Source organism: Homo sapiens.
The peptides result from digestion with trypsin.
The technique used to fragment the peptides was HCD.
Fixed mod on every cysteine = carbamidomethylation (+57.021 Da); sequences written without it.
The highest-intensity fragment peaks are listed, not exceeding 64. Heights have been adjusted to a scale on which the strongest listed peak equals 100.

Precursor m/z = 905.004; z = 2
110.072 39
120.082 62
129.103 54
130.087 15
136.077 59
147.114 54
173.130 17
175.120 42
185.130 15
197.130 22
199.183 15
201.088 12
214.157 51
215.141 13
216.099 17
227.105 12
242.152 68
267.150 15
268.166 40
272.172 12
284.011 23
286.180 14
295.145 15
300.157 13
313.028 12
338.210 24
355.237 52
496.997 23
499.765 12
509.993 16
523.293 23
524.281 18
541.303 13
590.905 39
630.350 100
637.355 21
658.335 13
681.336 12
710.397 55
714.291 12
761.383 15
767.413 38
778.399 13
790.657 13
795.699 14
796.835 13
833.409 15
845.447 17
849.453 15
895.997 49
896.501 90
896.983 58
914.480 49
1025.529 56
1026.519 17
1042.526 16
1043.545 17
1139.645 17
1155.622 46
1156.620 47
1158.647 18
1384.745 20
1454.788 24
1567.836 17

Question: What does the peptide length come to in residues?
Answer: Its length is 16 residues.

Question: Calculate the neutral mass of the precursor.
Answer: Subtract 1.00728 from the m/z and multiply the result by 2: 1807.993 Da.

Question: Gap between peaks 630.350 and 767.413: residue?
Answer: The gap amounts to 137.063; the matching residue is histidine (H) at residue mass 137.059.

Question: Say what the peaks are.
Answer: 147.114 = y1+, 630.350 = y6+, 767.413 = y7+, 914.480 = y8+, 1155.622 = y10+, 1454.788 = y13+, 242.152 = b2+, 355.237 = b3+, 541.303 = b5+, 129.103 = y1-H2O+, 130.087 = y1-NH3+, 338.210 = b3-NH3+, 523.293 = b5-H2O+, 524.281 = b5-NH3+, 637.355 = b6-NH3+, 214.157 = a2+, 895.997 = parent-H2O++, 896.501 = parent-NH3++, 185.130 = int. LA, 197.130 = int. TL-H2O, 215.141 = int. TL, 300.157 = int. LAD, 110.072 = imm H, 120.082 = imm F, 1156.620 = y10+ isotope

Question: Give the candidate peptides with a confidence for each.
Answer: QLLADIIQFHPGDTLK (prob. 0.99)